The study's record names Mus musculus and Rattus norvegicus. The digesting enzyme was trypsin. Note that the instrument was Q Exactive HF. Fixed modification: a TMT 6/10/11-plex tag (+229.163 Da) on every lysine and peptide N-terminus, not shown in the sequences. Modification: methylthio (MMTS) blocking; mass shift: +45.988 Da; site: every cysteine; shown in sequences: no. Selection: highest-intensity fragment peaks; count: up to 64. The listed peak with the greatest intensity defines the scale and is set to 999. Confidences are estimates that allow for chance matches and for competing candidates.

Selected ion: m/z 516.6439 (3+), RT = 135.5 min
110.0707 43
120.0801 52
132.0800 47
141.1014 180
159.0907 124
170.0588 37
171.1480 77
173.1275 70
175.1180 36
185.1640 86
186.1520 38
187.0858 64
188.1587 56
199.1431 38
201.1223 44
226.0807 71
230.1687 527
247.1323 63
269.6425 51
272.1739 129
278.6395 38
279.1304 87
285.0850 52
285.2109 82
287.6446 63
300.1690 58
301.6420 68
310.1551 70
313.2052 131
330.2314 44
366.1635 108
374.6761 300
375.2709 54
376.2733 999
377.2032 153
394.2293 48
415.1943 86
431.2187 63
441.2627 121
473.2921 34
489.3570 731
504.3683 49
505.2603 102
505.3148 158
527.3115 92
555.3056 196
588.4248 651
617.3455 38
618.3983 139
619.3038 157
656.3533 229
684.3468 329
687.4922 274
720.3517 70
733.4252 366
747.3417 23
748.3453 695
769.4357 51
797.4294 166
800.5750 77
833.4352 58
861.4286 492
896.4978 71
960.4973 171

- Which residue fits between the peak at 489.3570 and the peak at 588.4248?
  That is a gap of 99.0678, so it matches valine (V) (residue mass 99.0684).

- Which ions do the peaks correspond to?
  376.2733 y1 +K, 489.3570 y2 +L, 588.4248 y3 +V, 687.4922 y4 +V, 800.5750 y5 +L, 377.2032 b1 +M[+15.9949], 505.2603 b2 +Q, 619.3038 b3 +N, 748.3453 b4 +E, 861.4286 b5 +L, 960.4973 b6 +V, 441.2627 b2-CH4SO, 555.3056 b3-CH4SO, 684.3468 b4-CH4SO, 797.4294 b5-CH4SO, 896.4978 b6-CH4SO, 720.3517 a4, 833.4352 a5, 171.1480 int(VV-CO), 199.1431 int(VV), 230.1687 tag ion

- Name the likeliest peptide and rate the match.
  M[+15.9949]QNELVVLK
Reliability: 99%
Alternatives: -

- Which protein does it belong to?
  Inhibitor of nuclear factor kappa-B kinase-interacting protein (Ikbip, Q9DBZ1, Mus musculus), residues 334 to 342 (shared; other genes: 1).